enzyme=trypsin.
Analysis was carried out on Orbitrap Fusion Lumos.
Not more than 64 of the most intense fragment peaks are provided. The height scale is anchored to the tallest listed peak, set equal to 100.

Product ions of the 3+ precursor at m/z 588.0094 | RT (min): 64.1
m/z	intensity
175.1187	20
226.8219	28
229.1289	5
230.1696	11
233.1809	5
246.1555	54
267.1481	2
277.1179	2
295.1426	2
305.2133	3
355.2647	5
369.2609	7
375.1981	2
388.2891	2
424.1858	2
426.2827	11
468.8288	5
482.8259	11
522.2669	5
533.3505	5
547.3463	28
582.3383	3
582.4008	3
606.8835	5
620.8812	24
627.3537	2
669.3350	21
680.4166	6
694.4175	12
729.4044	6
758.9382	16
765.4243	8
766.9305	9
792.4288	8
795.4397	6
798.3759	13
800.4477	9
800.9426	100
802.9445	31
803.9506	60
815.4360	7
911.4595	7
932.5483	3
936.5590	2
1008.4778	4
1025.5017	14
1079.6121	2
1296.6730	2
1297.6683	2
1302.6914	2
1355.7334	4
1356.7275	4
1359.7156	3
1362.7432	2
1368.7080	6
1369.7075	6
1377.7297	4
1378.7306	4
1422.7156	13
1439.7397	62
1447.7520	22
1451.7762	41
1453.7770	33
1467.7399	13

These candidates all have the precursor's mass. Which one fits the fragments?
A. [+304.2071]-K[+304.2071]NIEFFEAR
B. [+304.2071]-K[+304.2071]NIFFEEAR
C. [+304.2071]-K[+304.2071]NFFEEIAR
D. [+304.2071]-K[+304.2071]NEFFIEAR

A
b and y ions that find a matching peak: 15 for A, 11 for B, 7 for C and 9 for D.

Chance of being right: 0.99
Peak identities: 175.12 is y1+ | 229.13 is y2-NH3+ | 246.16 is y2+ | 305.21 is intact tag | 369.26 is b1++ | 375.20 is y3+ | 424.19 is int EFF | 426.28 is b2++ | 482.83 is b3++ | 522.27 is y4+ | 547.35 is b4++ | 582.34 is precursor-NH3+++ | 620.88 is b5++ | 669.34 is y5+ | 694.42 is b6++ | 758.94 is b7++ | 798.38 is y6+ | 911.46 is y7+ | 1008.48 is y8-NH3+ | 1025.50 is y8+